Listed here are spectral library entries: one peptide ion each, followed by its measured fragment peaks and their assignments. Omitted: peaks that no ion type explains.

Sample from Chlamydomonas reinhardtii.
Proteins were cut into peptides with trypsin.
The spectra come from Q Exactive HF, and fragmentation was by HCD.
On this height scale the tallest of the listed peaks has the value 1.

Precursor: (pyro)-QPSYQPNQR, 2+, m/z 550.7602
* 514.273|1.000 y_4
* 175.119|0.460 y_1
* 642.330|0.183 y_5
* 625.304|0.137 y_5-NH3
* 209.092|0.118 b_2
* 181.097|0.088 a_2
* 497.245|0.084 y_4-NH3
* 296.125|0.077 b_3
* 158.093|0.071 y_1-NH3
P(correct): 99%